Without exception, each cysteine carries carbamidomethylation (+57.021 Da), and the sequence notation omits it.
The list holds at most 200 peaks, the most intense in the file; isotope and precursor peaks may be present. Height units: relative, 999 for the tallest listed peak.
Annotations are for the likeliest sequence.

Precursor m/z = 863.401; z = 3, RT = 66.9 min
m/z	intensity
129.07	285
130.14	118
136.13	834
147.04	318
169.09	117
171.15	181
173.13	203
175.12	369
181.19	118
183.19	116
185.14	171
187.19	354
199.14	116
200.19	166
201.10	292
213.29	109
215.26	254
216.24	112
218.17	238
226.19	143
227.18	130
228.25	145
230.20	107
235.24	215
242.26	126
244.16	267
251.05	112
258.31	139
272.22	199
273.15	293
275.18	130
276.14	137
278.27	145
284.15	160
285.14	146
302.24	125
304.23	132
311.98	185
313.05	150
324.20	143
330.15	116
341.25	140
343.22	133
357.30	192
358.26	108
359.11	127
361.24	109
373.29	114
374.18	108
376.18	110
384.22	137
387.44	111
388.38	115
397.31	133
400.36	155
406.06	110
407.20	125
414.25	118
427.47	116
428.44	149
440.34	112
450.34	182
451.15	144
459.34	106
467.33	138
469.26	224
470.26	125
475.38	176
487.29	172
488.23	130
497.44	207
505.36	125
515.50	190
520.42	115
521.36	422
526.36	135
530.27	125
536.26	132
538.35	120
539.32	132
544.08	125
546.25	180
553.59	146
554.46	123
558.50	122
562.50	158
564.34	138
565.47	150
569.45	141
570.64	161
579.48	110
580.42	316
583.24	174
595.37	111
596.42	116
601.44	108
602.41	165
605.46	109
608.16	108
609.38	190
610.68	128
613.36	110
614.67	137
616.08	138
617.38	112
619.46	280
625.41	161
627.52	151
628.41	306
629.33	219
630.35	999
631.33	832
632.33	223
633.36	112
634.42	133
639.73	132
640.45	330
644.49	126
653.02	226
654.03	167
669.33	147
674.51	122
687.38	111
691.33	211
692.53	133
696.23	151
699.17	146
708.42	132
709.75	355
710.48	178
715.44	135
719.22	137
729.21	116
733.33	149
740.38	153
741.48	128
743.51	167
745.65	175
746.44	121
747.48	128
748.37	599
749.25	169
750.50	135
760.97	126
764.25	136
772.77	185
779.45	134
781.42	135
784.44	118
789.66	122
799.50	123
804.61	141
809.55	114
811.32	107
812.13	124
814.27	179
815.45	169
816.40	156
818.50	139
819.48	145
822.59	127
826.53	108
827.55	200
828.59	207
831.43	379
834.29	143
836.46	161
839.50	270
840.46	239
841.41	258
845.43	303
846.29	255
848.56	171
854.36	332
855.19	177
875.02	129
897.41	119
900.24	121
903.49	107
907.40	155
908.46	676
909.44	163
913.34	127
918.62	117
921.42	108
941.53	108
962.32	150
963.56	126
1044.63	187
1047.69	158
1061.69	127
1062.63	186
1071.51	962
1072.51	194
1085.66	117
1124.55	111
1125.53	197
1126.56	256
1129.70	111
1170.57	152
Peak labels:
y10+	1071.51
imm Y	136.13
y9+	908.46
y8+	748.37
y5+	521.36
y1+	175.12
b12++	709.75
b7+	854.36
b11++	628.41
b2+ or y2-H2O+	244.16
y7+	691.33
y10+ M+1	1072.51
y4+	450.34
b7+ M+1	855.19
y8+ M+1	749.25
y9+ M+1	909.44
b6+	740.38
y11+	1170.57
b3+	343.22
y6+	634.42
b8+	941.53
Candidates:
1) DQVM(ox)LHNSSLNYVYCGGIATSSR, confident
Matched intensity: 19%; Bond coverage: 14 of 22; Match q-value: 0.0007; Observed mass: 2587.181 Da; Residues the ladder does not order: D1-V3, M4-H6, S9-N11, T20-S22

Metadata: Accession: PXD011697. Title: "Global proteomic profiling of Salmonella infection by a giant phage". Species of origin: Salmonella phage SPN3US. Conditions of this sample: material: cells; medium: M9CA medium with glucose. Digested with trypsin. Mass spectrometer used: Orbitrap Fusion Lumos. Fragment masses are of low resolution, good to about 0.5 m/z.